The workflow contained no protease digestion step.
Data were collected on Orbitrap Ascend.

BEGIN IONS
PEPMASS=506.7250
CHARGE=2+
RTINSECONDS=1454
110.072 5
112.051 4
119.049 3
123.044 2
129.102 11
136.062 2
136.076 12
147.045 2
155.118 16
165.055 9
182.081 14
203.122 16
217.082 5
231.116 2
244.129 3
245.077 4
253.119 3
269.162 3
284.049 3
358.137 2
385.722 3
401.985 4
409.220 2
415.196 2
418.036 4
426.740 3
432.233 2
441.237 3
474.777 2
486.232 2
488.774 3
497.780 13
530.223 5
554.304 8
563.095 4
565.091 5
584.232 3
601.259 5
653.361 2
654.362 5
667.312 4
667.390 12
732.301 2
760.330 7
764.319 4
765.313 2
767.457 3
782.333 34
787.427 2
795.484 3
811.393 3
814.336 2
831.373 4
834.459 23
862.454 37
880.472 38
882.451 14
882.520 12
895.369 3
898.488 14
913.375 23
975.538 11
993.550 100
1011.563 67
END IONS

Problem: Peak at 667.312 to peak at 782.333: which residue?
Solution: The two peaks differ by 115.021; this matches aspartate (D), residue mass 115.027.

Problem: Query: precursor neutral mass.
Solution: 1011.435 Da, the result of (m/z minus 1.00728) times 2.

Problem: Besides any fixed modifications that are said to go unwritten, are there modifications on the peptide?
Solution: The answer is no.

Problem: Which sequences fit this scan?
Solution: VMDKNGDAY (high)

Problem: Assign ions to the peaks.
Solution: 182.081 is y(1)+, 253.119 is y(2)+, 667.312 is y(6)+, 782.333 is y(7)+, 913.375 is y(8)+, 231.116 is b(2)+, 760.330 is b(7)+, 831.373 is b(8)+, 764.319 is y(7)-H2O+, 765.313 is y(7)-NH3+, 895.369 is y(8)-H2O+, 814.336 is b(8)-NH3+, 203.122 is a(2)+, 358.137 is internal-NGDA, 415.196 is internal-DKNG, 136.076 is Y immonium

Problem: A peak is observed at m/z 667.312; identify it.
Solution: m/z 667.312 = y(6)+; the last 6 residues (KNGDAY), charge 1+.